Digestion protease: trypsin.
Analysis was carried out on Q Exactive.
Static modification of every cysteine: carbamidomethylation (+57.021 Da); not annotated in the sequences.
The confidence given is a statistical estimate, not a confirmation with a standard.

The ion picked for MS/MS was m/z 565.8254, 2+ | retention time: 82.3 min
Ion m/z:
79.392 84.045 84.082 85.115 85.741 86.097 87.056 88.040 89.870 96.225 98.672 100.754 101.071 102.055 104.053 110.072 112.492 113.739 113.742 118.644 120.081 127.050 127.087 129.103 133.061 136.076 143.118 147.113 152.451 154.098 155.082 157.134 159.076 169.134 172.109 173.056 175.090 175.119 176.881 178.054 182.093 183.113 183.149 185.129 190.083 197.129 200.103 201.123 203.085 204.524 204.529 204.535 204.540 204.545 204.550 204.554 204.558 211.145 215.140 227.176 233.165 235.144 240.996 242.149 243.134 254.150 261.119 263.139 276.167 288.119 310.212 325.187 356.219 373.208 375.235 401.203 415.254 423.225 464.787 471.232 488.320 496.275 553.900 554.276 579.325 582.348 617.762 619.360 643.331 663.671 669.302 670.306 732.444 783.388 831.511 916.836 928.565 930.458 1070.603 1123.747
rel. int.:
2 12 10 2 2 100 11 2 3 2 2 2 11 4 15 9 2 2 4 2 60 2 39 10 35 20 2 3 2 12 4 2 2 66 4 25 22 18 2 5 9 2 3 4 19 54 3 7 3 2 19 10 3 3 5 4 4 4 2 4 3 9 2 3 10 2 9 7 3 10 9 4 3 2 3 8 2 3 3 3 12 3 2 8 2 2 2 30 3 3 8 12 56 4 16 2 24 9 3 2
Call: AMPVIMLVTR
Reliability: 0.99
Runners-up: nothing close
Elemental formula: C50H91N13O12S2 | Calculated mass: 1129.6352 Da | Precursor mass error: +1.0 ppm | Intensity explained: 32% | Bonds covered: 8 of 9
Assignments: 175.119 y1+ +R, 276.167 y2+ +T, 375.235 y3+ +V, 488.320 y4+ +L, 619.360 y5+ +M, 732.444 y6+ +I, 831.511 y7+ +V, 928.565 y8+ +P, 464.787 y8++, 203.085 b2+ +AM, 643.331 b6+, 175.090 a2+, 310.212 int PVI, 86.097 imm. L/I, 104.053 imm. M